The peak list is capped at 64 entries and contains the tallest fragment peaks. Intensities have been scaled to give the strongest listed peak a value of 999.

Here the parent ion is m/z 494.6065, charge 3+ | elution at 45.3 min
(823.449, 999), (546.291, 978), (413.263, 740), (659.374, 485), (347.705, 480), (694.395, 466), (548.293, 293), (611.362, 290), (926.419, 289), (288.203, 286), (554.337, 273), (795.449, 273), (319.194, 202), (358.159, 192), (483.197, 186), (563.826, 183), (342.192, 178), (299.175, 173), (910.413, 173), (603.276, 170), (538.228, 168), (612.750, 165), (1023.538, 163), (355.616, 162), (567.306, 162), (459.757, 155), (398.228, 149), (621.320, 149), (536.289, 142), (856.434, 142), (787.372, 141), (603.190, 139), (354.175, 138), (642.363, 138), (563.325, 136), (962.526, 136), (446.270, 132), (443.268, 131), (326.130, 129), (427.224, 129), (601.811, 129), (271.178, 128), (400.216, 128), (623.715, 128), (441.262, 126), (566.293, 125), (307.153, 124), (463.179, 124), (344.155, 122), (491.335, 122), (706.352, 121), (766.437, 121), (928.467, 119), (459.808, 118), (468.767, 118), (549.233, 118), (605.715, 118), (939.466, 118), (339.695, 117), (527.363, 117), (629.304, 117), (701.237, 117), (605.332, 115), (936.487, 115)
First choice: RANVIT[Dehydrated]GELEELR
How sure: good, 90%
Not ruled out: none in contention
Formula: C63H108N20O21 | Calculated monoisotopic mass: 1480.7998 Da | Precursor error: -1.4 ppm | Bonds covered: 8 of 12
Fragment assignments: y2-NH3 (271.178), y2 (288.203), b6++ (319.194), b3 (342.192), b7++ (347.705), y3-NH3 (400.216), a4 (413.263), b4 (441.262), b9-H2O++ (459.757), b9++ (468.767), y4 (546.291), b5 (554.337), y5 (659.374), b7 (694.395), a8 (795.449), b8 (823.449), y8 (928.467), y9-H2O (1023.538)

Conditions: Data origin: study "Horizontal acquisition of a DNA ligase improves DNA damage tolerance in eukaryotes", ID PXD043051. Species: Adineta vaga. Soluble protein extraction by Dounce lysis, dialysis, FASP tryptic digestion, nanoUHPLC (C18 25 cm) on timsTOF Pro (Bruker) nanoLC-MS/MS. Experimental condition: material: whole animal soluble protein extract. Proteins were subjected to digestion with trypsin. Recorded on timsTOF Pro.